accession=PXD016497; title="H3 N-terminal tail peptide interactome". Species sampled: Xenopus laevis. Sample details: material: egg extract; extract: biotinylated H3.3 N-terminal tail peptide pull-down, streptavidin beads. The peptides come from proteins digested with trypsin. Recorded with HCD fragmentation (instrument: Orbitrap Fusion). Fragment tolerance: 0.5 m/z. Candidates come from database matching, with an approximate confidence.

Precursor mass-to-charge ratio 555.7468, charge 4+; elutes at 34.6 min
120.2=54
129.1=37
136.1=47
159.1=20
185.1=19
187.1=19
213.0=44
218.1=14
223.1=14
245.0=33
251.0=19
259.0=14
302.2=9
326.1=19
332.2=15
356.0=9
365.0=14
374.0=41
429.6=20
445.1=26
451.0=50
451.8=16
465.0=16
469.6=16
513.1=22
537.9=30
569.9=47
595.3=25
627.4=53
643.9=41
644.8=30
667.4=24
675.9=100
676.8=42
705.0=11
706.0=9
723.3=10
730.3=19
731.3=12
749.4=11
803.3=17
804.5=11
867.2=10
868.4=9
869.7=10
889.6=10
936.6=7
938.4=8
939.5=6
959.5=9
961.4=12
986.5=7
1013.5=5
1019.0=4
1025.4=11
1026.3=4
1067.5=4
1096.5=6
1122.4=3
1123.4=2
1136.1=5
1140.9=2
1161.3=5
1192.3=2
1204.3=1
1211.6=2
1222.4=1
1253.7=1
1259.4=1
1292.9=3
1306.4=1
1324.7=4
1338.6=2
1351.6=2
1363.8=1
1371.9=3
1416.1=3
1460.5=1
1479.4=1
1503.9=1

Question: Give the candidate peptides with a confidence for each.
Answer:
1) YSVDEEFPDLSAHNNHM[Oxidation]AK, confident

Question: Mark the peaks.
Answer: 675.9 y12^2+; 120.2 imm F; 627.4 y11^2+; 451.0 y12^3+; 569.9 y10^2+; 136.1 imm Y; 129.1 y1-H2O; 513.1 y9^2+; 251.0 b2; 730.3 y6; 803.3 b14^2+; 465.0 b4; 332.2 b3-H2O; 365.0 y3; 223.1 a2; 218.1 y2; 1025.4 y9; 749.4 y13^2+; 867.2 y7; 723.3 b6; 938.4 y8; 1026.3 y9 M+1; 1253.7 y11

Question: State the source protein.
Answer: creatine kinase (ckb.L, A0A974C888), residues 14 to 32; the same sequence is also encoded elsewhere (other genes: 1).

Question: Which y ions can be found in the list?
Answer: y2, y3, y6, y7, y8, y9, y10, y11, y12 and y13.

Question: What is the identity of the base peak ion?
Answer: mz=675.9; ion=y12^2+; description=the last 12 residues (PDLSAHNNHMAK), charge 2+

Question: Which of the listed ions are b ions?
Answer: b2, b4, b6 and b14.